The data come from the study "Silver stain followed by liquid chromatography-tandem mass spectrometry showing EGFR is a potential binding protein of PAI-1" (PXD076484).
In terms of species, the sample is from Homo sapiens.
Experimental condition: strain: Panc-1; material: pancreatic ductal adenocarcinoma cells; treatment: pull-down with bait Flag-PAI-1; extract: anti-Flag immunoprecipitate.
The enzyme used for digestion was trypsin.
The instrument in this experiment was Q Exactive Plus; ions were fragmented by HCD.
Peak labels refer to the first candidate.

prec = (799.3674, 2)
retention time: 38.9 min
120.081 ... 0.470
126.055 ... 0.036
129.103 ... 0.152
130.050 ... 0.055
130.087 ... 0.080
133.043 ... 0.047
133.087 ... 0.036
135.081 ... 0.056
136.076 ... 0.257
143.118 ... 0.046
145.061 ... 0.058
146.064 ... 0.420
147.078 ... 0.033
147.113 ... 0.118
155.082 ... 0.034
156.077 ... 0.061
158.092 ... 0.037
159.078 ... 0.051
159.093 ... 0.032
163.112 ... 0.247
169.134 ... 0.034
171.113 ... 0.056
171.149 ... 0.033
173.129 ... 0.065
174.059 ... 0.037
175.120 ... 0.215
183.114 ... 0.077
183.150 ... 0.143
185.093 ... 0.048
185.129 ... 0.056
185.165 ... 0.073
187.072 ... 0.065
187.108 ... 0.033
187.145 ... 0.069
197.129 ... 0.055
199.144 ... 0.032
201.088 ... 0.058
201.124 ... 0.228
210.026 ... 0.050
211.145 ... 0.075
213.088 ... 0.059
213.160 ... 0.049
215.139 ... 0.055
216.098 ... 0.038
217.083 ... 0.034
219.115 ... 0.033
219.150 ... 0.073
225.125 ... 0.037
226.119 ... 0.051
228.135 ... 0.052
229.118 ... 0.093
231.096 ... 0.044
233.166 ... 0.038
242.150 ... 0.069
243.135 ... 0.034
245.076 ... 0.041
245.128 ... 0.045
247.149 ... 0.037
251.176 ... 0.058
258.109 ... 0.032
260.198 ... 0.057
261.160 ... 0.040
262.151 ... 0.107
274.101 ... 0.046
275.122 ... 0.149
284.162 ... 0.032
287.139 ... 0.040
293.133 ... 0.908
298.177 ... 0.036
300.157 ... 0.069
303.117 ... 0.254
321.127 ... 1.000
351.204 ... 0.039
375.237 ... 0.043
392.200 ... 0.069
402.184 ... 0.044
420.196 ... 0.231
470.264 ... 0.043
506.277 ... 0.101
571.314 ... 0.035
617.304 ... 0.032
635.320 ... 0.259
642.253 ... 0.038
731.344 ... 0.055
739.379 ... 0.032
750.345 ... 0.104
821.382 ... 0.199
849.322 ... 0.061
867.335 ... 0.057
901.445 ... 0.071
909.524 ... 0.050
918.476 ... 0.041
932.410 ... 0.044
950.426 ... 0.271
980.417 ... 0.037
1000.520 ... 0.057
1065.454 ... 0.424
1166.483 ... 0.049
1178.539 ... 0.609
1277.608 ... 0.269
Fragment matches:
175.120,y1 +R
262.151,y2 +S
375.237,y3 +L
506.277,y4 +M
635.320,y5 +E
750.345,y6 +D
821.382,y7 +A
950.426,y8 +E
1065.454,y9 +D
1178.539,y10 +L
1277.608,y11 +V
174.059,b1 +(+42.01)-M
321.127,b2 +F
420.196,b3 +V
158.092,y1-NH3
245.128,y2-NH3
617.304,y5-H2O
932.410,y8-H2O
303.117,b2-H2O
402.184,b3-H2O
146.064,a1
293.133,a2
392.200,a3
159.078,int(AD-CO)
173.129,int(LS-CO)
183.114,int(LS-H2O)
185.165,int(VL-CO)
187.072,int(AD)
201.088,int(EA)
201.124,int(LS)
213.160,int(VL)
217.083,int(DE-CO)
229.118,int(LD)
245.076,int(DE)
120.081,imm(F)
Ranking: {"(+42.01)-MFVLDEADEMLSR": "moderate"}